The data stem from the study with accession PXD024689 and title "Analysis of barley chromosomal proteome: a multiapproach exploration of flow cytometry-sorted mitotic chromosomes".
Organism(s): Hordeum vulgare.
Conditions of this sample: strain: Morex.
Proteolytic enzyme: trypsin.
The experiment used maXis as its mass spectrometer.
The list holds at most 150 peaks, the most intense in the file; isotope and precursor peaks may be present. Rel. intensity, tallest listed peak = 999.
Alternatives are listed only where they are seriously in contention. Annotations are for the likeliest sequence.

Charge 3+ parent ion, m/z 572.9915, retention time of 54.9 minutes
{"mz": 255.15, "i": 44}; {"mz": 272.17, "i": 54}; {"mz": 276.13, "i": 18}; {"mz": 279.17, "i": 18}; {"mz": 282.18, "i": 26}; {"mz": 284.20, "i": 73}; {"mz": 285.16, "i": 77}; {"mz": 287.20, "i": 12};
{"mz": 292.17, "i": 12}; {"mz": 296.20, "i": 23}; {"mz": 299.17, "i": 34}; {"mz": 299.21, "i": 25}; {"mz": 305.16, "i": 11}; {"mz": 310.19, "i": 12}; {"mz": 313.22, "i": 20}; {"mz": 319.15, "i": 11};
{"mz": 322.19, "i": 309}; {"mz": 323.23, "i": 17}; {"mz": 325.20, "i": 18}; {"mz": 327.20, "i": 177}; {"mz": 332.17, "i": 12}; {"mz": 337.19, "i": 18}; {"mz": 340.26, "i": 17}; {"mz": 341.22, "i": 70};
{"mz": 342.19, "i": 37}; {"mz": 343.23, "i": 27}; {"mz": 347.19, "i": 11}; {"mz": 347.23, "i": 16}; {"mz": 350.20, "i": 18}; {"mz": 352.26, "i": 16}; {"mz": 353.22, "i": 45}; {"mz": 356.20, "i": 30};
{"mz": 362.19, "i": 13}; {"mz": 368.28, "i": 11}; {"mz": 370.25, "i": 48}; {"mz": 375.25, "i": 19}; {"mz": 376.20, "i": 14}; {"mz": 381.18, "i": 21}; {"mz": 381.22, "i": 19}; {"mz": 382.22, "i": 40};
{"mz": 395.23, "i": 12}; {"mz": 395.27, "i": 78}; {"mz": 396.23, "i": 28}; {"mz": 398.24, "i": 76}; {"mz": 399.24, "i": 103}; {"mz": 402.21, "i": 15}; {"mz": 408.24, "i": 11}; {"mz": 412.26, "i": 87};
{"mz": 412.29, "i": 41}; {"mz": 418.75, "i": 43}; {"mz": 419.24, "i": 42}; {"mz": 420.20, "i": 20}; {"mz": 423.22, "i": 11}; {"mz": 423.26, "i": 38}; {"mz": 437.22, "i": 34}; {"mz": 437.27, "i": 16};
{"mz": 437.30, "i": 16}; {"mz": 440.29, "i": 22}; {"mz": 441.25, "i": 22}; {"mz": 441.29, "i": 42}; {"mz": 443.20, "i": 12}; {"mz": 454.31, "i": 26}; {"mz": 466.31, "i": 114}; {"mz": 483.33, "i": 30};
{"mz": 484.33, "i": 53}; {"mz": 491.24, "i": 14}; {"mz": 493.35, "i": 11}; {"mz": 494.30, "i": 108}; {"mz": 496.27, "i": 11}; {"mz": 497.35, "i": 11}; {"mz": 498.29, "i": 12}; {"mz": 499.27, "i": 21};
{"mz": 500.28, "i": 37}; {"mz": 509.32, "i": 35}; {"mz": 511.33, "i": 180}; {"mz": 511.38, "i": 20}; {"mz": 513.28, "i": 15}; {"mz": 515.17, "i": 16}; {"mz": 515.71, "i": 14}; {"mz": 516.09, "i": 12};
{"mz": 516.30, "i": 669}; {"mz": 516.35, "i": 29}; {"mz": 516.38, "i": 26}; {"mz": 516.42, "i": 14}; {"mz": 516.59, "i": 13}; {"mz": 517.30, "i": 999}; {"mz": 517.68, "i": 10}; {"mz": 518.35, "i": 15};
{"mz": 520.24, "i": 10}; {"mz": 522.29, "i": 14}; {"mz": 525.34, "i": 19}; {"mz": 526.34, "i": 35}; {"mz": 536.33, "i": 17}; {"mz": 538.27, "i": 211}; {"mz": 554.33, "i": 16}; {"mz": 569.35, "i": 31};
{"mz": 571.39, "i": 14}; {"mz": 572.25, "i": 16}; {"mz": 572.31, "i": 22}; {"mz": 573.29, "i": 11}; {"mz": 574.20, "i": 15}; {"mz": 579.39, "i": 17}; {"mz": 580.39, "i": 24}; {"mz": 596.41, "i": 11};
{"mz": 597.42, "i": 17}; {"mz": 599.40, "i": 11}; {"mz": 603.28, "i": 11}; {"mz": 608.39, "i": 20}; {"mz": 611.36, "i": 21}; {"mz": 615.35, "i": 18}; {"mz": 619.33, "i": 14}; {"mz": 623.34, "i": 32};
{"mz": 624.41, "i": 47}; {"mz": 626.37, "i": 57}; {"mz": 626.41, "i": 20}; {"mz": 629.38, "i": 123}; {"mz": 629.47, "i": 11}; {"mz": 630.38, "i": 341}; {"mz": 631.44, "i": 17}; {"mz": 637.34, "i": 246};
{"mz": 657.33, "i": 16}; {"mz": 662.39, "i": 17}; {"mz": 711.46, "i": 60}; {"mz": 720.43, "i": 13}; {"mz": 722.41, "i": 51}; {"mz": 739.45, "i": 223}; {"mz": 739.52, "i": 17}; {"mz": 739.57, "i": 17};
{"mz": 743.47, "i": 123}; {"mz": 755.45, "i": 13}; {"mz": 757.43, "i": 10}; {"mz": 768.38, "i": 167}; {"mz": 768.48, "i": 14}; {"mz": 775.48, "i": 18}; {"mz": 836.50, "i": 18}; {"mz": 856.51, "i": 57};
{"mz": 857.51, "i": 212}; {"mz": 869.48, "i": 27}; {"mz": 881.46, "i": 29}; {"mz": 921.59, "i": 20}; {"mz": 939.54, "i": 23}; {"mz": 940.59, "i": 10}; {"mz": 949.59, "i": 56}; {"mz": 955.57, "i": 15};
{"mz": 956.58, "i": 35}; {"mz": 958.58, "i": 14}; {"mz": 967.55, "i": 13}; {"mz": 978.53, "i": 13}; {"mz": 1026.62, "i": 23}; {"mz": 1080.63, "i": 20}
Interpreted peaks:
322.19	y2 +FR
437.22	y3 +D
538.27	y4 +T
637.34	y5 +V
768.38	y6 +M
881.46	y7 +L
978.53	y8 +P
454.31	b4
569.35	b5 +D
626.37	b6 +G
739.45	b7 +L
836.50	b8 +P
418.75	b8(2+)
949.59	b9 +L
1080.63	b10 +M
305.16	y2-17
420.20	y3-17
619.33	y5-18
711.46	a7
921.59	a9
342.19	int PLM
657.33	int PLMVTD
Suggested sequence: IALRDGLPLMVTDFR
P(correct): 0.99
PTMs: none; Precursor error: +7.8 ppm; Explained intensity: 22%; Bonds covered: 10 of 14; Protein: UDP-glucuronate decarboxylase (LOC123440636, A0A8I6WUE9); Protein positions: 412-426; Taxon: Hordeum vulgare